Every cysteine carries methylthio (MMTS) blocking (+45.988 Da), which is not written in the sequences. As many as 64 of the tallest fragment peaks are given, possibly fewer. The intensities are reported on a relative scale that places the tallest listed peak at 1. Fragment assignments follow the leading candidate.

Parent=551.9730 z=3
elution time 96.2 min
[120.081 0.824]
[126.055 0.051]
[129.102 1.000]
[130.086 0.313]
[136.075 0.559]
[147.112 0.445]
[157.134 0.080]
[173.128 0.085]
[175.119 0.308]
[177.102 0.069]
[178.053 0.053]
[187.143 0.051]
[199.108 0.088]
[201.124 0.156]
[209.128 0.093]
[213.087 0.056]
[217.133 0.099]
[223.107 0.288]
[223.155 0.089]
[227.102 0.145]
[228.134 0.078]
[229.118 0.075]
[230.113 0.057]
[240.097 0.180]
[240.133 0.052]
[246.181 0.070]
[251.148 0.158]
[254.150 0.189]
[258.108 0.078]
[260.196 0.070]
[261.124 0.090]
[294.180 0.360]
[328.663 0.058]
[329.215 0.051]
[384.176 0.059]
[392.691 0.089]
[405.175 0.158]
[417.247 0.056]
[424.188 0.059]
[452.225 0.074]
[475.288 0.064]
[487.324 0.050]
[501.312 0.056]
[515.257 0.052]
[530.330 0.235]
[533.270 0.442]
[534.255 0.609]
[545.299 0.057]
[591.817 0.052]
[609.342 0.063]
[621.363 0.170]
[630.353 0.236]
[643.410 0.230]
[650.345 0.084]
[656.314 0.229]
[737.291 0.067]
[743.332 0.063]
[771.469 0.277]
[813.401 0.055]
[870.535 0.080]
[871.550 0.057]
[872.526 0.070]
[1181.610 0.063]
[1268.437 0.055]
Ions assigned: 175.119 is y1; 417.247 is y3; 209.128 is y3++; 530.330 is y4; 643.410 is y5; 771.469 is y6; 870.535 is y7; 656.314 is b5; 328.663 is b5++; 392.691 is b6++; 240.133 is b2-H2O; 384.176 is b6-NH3++; 120.081 is imm F
Proposed peptide: KENFHQVQILLER
Chance of being right: 0.99
PTMs: none | Elemental formula: C74H120N22O21 | Error: -1.6 ppm | Bonds covered: 7 of 12 | Organism: Saccharomyces cerevisiae | Observed mass: 1652.897 Da | Order not fixed by the main ion series: K1-H5, L11-E12

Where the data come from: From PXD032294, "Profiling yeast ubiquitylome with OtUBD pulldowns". Sample: Saccharomyces cerevisiae. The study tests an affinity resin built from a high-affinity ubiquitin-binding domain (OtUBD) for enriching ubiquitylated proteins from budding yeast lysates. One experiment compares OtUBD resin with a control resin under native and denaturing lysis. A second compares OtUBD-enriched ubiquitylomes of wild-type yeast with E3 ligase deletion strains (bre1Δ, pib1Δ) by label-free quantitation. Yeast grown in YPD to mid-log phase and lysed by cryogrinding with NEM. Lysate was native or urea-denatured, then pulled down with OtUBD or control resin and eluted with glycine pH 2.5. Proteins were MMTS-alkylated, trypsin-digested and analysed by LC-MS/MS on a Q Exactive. Sample details: material: whole cell lysate, affinity pulldown eluate; medium: YPD; time: mid-exponential phase. Peptides were produced with trypsin as the protease. The instrument was Q Exactive.